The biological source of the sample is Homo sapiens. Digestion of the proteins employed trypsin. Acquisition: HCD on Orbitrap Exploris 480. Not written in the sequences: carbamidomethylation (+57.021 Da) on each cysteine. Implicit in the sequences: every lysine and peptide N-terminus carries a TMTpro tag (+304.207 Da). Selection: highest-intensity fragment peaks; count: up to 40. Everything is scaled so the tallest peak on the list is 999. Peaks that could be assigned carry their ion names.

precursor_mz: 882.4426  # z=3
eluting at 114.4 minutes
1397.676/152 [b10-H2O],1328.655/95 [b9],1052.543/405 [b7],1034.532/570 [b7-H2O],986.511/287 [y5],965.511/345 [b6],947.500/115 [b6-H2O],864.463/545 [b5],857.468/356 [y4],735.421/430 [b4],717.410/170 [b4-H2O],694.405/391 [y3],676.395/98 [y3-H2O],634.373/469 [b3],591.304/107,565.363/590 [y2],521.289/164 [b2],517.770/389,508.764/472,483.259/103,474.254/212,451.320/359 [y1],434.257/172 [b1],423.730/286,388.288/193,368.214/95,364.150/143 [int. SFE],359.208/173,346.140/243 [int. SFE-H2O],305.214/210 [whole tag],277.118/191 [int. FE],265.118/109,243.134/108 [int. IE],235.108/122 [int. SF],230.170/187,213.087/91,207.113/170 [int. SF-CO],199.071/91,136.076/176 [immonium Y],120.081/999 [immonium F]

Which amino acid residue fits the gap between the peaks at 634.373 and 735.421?
The match is threonine (T): gap 101.048, residue mass 101.048.

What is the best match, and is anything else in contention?
ESLTETSFESMIEYENK
Conf.: confident
Other contenders: none

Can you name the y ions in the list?
y1, y2, y3, y4 and y5.